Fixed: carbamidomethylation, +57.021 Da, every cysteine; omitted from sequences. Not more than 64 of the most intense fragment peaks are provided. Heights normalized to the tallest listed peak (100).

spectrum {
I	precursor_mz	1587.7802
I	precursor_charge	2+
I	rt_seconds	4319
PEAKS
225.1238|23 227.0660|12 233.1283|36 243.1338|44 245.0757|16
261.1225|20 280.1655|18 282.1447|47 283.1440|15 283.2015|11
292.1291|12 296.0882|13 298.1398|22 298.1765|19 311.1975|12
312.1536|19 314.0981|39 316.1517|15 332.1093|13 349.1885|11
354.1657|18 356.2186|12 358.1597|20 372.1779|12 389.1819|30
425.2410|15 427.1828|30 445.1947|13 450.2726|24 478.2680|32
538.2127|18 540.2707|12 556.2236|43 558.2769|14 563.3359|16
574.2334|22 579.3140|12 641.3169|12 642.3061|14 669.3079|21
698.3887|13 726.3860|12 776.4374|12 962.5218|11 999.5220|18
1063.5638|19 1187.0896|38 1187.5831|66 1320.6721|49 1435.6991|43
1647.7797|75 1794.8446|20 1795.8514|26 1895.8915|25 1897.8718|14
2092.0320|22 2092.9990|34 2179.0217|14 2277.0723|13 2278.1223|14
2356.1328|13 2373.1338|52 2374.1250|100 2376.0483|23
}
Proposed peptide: DLEDVIITPSPVTFPDDQETWNVQLFR 0.90
Calculated monoisotopic mass: 3173.5557 Da
Bond coverage: 12 of 26
Measured neutral mass: 3173.546 Da
Annotated peaks:
- 563.3359: y(4)
- 776.4374: y(6)
- 962.5218: y(7)
- 1063.5638: y(8)
- 1320.6721: y(10)
- 1435.6991: y(11)
- 1647.7797: y(13)
- 1794.8446: y(14)
- 1895.8915: y(15)
- 2092.0320: y(17)
- 2179.0217: y(18)
- 358.1597: b(3)
- 280.1655: internal PVT-H2O
- 282.1447: internal PSP
- 298.1765: internal PVT
- 1795.8514: y(14) M+1

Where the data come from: Peptides were produced with trypsin as the protease. The fragments were produced by HCD.